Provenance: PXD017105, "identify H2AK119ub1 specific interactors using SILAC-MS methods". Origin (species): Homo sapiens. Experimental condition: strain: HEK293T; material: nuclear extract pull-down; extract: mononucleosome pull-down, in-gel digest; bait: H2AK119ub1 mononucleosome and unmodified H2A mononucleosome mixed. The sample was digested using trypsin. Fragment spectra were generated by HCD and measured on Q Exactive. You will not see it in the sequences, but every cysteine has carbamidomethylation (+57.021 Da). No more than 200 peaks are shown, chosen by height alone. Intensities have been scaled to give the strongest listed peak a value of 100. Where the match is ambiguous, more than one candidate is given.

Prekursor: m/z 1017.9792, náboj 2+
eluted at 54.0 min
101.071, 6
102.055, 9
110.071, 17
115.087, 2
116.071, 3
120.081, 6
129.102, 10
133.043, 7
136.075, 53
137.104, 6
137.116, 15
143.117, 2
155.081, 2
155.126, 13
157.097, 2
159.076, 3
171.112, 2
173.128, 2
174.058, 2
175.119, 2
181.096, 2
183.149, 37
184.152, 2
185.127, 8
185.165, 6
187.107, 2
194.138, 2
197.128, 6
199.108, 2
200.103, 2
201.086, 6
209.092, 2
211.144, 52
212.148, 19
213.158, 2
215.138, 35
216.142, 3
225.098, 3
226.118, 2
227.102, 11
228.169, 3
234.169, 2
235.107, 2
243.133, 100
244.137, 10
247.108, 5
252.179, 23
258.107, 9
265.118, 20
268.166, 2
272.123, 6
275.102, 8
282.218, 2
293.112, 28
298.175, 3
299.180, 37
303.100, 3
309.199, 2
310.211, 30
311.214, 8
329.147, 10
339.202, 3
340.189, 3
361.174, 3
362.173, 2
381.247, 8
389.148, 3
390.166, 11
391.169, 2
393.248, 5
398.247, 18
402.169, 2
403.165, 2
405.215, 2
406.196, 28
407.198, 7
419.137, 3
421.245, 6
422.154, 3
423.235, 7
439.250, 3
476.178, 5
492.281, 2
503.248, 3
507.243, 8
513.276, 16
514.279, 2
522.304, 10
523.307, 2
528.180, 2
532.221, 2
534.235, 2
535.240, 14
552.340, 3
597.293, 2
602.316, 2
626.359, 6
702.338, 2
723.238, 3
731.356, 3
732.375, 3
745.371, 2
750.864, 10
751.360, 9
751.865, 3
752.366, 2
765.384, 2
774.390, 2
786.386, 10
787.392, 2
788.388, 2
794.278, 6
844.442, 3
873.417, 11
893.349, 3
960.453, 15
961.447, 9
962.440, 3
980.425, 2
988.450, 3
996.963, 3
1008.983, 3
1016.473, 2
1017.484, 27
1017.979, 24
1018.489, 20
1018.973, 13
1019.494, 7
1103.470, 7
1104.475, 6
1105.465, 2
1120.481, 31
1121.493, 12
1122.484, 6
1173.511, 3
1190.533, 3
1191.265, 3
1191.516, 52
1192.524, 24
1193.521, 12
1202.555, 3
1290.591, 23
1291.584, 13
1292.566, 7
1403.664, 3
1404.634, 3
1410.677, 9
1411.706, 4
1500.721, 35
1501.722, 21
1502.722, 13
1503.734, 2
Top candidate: IEYEPLVACSSCLDVSGK[+8.0142]
Match confidence: very strong
Elemental formula: C80[13C]6H139N19[15N]2O31S2 | Calculated mass: 2033.9529 Da | Mass error: -4.5 ppm | Explained intensity: 73% | Protein: Nibrin (NBN, O60934) | Residues: 108-125 | Neutral mass: 2033.944 Da | Stretches of unproven order: I1-E2, S16-G17
Ions assigned: 243.133 [b(2)]; 136.075 [imm. Y]; 211.144 [int. PL]; 1191.516 [y(11)]; 183.149 [int. PL-CO]; 299.180 [y(3)]; 1500.721 [y(14)]; 215.138 [a(2)]; 1120.481 [y(10)]; 310.211 [int. PLV]; 406.196 [b(3)]; 293.112 [int. EY]; 1017.979 [precursor²⁺]; 1192.524 [y(11) 13C]; 1290.591 [y(12)]; 1501.722 [y(14) 13C]; 265.118 [int. EY-CO]; 1018.489 [precursor²⁺ 13C]; 212.148 [int. PL 13C]; 398.247 [y(4)]; 513.276 [y(5)]; 960.453 [y(9)]; 137.116 [y(1)-H2O]; 535.240 [b(4)]; 1502.722 [y(14) 13C2]; 155.126 [y(1)]; 1291.584 [y(12) 13C]; 1121.493 [y(10) 13C]; 1193.521 [y(11) 13C2]; 227.102 [int. EP]; 873.417 [y(8)]; 390.166 [int. YEP]; 786.386 [y(7)]; 244.137 [b(2) 13C]; 750.864 [y(14)²⁺]; 102.055 [imm. E]; 751.360 [y(14)²⁺ 13C]; 275.102 [int. EY-H2O]; 507.243 [a(4)]; 311.214 [int. PLV 13C]; 381.247 [int. PLVA]; 407.198 [b(3) 13C]; 133.043 [imm. C(cam)]; 185.165 [int. LV-CO]; 626.359 [y(6)]; 476.178 [int. SCLD]; 751.865 [y(14)²⁺ 13C2]; 422.154 [int. EYE]; 1008.983 [precursor-H2O²⁺]; 1403.664 [y(13)]; 389.148 [int. CLD]; 503.248 [int. YEPL]; 216.142 [a(2) 13C]; 1173.511 [y(11)-H2O]; 439.250 [int. EPLV]; 844.442 [b(7)]; 514.279 [y(5) 13C]; 184.152 [int. PL-CO 13C]; 194.138 [y(2)-H2O]; 1503.734 [y(14) 13C3]; 209.092 [int. EP-H2O]; 702.338 [y(13)²⁺]; 745.371 [b(6)]; 752.366 [y(14)²⁺ 13C3]; 213.158 [int. LV]; 787.392 [y(7) 13C]; 171.112 [int. VA]; 143.117 [int. VA-CO]; 391.169 [int. YEP 13C]; 199.108 [int. EP-CO]; 187.107 [int. VS]